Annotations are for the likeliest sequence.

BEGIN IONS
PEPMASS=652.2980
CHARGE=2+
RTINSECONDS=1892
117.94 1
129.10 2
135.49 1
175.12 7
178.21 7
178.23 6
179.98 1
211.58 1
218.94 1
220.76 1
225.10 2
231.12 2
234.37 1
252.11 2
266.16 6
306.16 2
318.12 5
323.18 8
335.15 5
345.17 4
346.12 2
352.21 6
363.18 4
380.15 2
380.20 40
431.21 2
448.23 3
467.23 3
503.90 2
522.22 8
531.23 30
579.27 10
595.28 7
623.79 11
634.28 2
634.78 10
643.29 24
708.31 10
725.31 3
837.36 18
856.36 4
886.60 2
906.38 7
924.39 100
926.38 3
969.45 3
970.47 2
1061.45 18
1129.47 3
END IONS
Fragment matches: [(175.12, "y1"), (225.10, "internal HS"), (318.12, "y2-17"), (335.15, "y2"), (346.12, "internal SEE"), (352.21, "a2"), (363.18, "b2-17"), (380.20, "b2"), (431.21, "y3-17"), (448.23, "y3"), (467.23, "b3"), (522.22, "y8-18^2"), (531.23, "y8^2"), (579.27, "y4"), (643.29, "precursor-18^2"), (708.31, "y5"), (725.31, "b5"), (837.36, "y6"), (856.36, "b6"), (906.38, "y7-18"), (924.39, "y7"), (969.45, "b7"), (1061.45, "y8"), (1129.47, "b8")]
Candidates, best first: {"K[+114.0429]HSEEMIC[+57.0215]R": "almost certain, 99%"}
Formula: C51H86N18O18S2
Theoretical neutral mass: 1302.5809 Da
Mass error: +0.4 ppm
Order not shown by the fragments: none

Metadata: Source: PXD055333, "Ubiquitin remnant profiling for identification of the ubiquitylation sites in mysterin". Sample from Homo sapiens. Conditions of this sample: strain: HEK293T; material: cells; genotype: mysterin RING finger mutant (H4014N) overexpression; extract: K-ε-GG ubiquitin remnant peptide enrichment. Digestion protease: trypsin. Spectra from Orbitrap Fusion Lumos, fragmentation method HCD.